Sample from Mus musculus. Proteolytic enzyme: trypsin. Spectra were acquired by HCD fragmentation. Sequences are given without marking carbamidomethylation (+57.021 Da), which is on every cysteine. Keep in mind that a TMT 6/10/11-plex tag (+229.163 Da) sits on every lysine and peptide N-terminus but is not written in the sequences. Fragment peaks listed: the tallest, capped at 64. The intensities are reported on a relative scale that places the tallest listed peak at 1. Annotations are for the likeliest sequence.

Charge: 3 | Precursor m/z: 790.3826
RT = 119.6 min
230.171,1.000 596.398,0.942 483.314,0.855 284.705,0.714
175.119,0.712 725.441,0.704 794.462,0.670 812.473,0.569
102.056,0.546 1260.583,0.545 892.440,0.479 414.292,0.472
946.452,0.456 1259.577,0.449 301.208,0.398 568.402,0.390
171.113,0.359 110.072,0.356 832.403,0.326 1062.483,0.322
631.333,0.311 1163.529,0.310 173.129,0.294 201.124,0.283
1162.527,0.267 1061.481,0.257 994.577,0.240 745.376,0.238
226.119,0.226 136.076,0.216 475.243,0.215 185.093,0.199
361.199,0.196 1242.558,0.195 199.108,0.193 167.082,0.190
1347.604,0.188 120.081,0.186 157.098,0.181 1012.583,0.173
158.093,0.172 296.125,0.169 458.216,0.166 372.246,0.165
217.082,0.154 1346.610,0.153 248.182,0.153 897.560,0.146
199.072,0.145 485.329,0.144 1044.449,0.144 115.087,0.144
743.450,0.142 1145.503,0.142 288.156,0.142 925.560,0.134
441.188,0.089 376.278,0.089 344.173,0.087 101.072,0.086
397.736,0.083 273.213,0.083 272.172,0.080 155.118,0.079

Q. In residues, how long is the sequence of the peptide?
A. The peptide has 19 residues.

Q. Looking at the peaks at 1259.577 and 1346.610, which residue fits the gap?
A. The separation is 87.033, consistent with serine (S) at residue mass 87.032.

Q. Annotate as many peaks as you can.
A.
imm. E 102.056
internal GV 157.098
y1-NH3+ 158.093
internal SP-H2O 167.082
internal PT-CO 171.113
internal SL-CO 173.129
y1+ 175.119
internal SP 185.093
internal ES-H2O 199.072
internal PT 199.108
internal SL 201.124
internal ES 217.082
whole tag 230.171
a1+ 273.213
internal SLS 288.156
b1+ 301.208
y2-NH3+ 344.173
y2+ 361.199
b2+ 414.292
y3-NH3+ 458.216
y3+ 475.243
b3-H3PO4+ 483.314
b4-H3PO4+ 596.398
y5+ 631.333
b5-H3PO4+ 725.441
y6+ 745.376
b6-H3PO4+ 812.473
y7+ 832.403
b6-H2O+ 892.440
b7-H3PO4+ 925.560
y8+ 946.452
b8-H3PO4+ 1012.583
y9-NH3+ 1044.449
y9+ 1061.481
y9+ isotope 1062.483
y10-NH3+ 1145.503
y10+ 1162.527
y10+ isotope 1163.529
y11-NH3+ 1242.558
y11+ 1259.577
y11+ isotope 1260.583
y12+ 1346.610
y12+ isotope 1347.604

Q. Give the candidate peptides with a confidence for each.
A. ALS(ph)IESLSPTDNSNGVNWR
Conf.: 98%

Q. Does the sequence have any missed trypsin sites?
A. No missed sites.

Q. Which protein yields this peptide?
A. StAR-related lipid transfer protein 13 (Stard13, Q923Q2), residues 409 to 427.

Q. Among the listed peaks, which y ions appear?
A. y1, y2, y3, y5, y6, y7, y8, y9, y10, y11 and y12.